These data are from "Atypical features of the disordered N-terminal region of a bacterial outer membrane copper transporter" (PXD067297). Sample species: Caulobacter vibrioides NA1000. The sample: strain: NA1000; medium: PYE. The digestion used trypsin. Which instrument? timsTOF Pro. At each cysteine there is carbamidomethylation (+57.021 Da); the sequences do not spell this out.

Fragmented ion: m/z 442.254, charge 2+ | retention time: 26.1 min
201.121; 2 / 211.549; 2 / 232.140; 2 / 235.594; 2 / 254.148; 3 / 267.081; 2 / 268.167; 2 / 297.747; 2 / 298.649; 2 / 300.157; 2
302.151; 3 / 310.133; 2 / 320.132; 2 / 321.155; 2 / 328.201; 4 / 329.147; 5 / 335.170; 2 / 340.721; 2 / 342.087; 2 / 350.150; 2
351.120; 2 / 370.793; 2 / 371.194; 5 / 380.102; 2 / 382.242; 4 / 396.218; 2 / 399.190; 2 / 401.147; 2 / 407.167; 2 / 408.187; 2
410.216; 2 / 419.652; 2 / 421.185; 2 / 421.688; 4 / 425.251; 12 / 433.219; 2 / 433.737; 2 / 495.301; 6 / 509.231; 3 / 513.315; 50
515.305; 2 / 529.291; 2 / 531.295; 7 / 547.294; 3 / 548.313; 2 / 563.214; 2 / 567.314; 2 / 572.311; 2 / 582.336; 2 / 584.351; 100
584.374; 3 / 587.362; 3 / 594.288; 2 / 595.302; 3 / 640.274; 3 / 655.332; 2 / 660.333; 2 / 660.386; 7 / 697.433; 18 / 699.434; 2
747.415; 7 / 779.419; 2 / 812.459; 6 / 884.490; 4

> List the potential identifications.
ADIAAPLGR
Probability correct: 99%

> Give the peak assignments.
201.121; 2 [unassigned] / 211.549; 2 [unassigned] / 232.140; 2 [y2] / 235.594; 2 [unassigned] / 254.148; 3 [unassigned] / 267.081; 2 [unassigned] / 268.167; 2 [internal-PLG] / 297.747; 2 [unassigned] / 298.649; 2 [unassigned] / 300.157; 2 [b3]
302.151; 3 [unassigned] / 310.133; 2 [unassigned] / 320.132; 2 [unassigned] / 321.155; 2 [unassigned] / 328.201; 4 [y3-NH3] / 329.147; 5 [unassigned] / 335.170; 2 [unassigned] / 340.721; 2 [unassigned] / 342.087; 2 [unassigned] / 350.150; 2 [unassigned]
351.120; 2 [unassigned] / 370.793; 2 [unassigned] / 371.194; 5 [b4] / 380.102; 2 [unassigned] / 382.242; 4 [unassigned] / 396.218; 2 [unassigned] / 399.190; 2 [unassigned] / 401.147; 2 [unassigned] / 407.167; 2 [unassigned] / 408.187; 2 [unassigned]
410.216; 2 [unassigned] / 419.652; 2 [unassigned] / 421.185; 2 [unassigned] / 421.688; 4 [unassigned] / 425.251; 12 [y4-NH3] / 433.219; 2 [unassigned] / 433.737; 2 [precursor-NH3^2+] / 495.301; 6 [unassigned] / 509.231; 3 [unassigned] / 513.315; 50 [y5]
515.305; 2 [unassigned] / 529.291; 2 [unassigned] / 531.295; 7 [unassigned] / 547.294; 3 [unassigned] / 548.313; 2 [unassigned] / 563.214; 2 [unassigned] / 567.314; 2 [y6-NH3] / 572.311; 2 [unassigned] / 582.336; 2 [unassigned] / 584.351; 100 [y6]
584.374; 3 [unassigned] / 587.362; 3 [unassigned] / 594.288; 2 [unassigned] / 595.302; 3 [unassigned] / 640.274; 3 [unassigned] / 655.332; 2 [unassigned] / 660.333; 2 [unassigned] / 660.386; 7 [unassigned] / 697.433; 18 [y7] / 699.434; 2 [unassigned]
747.415; 7 [unassigned] / 779.419; 2 [unassigned] / 812.459; 6 [y8] / 884.490; 4 [unassigned]

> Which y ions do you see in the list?
y2, y5, y6, y7 and y8.